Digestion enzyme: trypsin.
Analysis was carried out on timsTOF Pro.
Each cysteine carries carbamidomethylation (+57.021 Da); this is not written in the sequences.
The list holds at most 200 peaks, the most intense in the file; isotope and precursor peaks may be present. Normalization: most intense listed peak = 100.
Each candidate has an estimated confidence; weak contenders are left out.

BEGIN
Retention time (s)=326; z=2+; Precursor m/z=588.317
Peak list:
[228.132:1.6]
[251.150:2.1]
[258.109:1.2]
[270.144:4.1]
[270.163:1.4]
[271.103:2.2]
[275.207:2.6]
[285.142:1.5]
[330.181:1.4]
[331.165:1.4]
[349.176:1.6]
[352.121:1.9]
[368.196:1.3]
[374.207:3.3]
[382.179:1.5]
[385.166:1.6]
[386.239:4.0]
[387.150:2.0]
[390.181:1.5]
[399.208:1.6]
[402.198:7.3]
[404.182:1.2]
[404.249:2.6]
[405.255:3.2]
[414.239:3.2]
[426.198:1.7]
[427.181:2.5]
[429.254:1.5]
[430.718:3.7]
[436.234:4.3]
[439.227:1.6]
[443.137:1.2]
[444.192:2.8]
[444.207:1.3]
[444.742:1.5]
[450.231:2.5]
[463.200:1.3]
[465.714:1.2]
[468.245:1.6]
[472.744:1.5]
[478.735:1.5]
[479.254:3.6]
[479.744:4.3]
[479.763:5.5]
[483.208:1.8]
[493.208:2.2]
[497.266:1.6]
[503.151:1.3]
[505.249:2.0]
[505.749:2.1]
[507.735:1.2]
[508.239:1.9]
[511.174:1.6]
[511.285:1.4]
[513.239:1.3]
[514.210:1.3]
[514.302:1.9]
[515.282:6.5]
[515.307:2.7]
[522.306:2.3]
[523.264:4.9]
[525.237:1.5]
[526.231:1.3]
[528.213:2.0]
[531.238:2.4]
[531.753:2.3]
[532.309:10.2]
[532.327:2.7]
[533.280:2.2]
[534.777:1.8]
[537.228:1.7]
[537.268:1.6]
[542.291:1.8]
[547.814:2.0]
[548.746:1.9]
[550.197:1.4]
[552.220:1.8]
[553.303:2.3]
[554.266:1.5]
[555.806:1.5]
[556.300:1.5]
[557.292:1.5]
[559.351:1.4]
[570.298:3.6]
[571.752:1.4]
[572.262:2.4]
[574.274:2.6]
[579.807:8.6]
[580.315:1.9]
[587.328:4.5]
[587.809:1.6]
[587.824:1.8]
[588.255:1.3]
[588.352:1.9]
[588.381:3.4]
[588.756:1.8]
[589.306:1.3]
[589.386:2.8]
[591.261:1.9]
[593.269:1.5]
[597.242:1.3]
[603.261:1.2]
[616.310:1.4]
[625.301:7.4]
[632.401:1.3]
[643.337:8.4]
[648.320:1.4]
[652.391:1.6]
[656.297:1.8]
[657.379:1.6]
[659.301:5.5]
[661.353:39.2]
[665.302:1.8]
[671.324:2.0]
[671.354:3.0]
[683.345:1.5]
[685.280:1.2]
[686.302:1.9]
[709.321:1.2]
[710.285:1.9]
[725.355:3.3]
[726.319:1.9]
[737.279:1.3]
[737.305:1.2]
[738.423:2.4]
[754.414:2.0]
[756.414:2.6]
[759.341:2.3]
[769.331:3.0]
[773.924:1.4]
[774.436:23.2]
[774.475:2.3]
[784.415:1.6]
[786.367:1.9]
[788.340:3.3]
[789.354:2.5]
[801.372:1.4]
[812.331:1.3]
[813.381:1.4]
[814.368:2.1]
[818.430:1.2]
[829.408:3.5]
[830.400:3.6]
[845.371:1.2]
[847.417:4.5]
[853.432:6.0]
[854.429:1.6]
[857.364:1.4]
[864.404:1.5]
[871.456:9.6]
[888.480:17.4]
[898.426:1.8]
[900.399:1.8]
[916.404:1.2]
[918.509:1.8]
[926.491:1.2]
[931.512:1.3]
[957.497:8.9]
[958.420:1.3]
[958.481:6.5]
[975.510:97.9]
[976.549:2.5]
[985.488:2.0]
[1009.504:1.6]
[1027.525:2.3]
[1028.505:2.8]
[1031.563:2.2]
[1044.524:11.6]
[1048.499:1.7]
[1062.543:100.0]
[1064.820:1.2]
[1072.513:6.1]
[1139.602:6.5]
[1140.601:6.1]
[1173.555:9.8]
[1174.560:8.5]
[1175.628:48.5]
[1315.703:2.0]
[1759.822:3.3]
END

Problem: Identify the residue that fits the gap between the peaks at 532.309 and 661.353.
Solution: Delta = 129.044; match: glutamate (E) (residue mass 129.043).

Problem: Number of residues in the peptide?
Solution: 10 residues long.

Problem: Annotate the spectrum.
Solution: {"275.207": "y2", "404.249": "y3", "532.309": "y4", "661.353": "y5", "774.436": "y6", "888.480": "y7", "444.742": "y7++", "975.510": "y8", "1062.543": "y9", "402.198": "b4", "515.282": "b5", "386.239": "y3-H2O", "514.302": "y4-H2O", "643.337": "y5-H2O", "871.456": "y7-NH3", "436.234": "y7-NH3++", "957.497": "y8-H2O", "958.481": "y8-NH3", "479.254": "y8-H2O++", "479.744": "y8-NH3++", "1044.524": "y9-H2O", "523.264": "y9-NH3++", "270.144": "b3-H2O", "579.807": "precursor-NH3++", "1175.628": "precursor", "228.132": "internal NL", "258.109": "internal EQ", "387.150": "internal EQE", "444.207": "internal SNLE"}

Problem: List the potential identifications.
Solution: ISSNLEQEKK
Estimated confidence: 99%

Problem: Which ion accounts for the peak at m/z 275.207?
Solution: That peak, m/z 275.207, is y2: the last 2 residues (KK), charge 1+.

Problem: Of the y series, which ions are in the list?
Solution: y2, y3, y4, y5, y6, y7, y8 and y9.